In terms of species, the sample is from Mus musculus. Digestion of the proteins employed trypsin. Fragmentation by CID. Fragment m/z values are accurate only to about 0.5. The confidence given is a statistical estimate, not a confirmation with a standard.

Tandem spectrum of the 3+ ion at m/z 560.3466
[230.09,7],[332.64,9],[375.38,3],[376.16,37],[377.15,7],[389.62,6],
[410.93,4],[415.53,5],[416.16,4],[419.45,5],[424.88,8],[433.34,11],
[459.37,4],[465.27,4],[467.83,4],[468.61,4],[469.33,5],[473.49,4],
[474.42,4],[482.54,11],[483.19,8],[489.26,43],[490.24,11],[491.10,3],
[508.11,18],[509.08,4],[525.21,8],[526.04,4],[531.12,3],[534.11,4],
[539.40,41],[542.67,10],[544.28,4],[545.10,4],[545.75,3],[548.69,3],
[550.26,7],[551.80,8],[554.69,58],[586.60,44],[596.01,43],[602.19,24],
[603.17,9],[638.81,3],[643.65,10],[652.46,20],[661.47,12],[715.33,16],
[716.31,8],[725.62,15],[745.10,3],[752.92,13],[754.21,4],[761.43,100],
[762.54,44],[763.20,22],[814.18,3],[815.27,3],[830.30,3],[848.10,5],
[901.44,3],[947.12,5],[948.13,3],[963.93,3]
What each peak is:
376.16: y1 +K(tmt)
489.26: y2 +I
482.54: y6^2+
539.40: y7^2+ +N
602.19: b3 +(tmt)-RDT
596.01: b8^2+
483.19: b2-H2O
643.65: b9-H2O^2+ or b9-NH3^2+
652.46: b9^2+ or y3
377.15: y1 M+1
490.24: y2 M+1
603.17: b3 M+1
Assignment: (tmt)-RDTNVLVYIK(tmt)
Estimated probability: 85%
Modified residues: a TMT 6/10/11-plex tag on the N-terminus and a TMT 6/10/11-plex tag on K10 | Chemical formula: C71[13C]8H133N17[15N]2O20 | Theoretical neutral mass: 1678.0183 Da | Mass error: -0.2 ppm | Matched intensity: 33% | Bonds covered: 4 of 9 | Precursor neutral mass: 1678.018 Da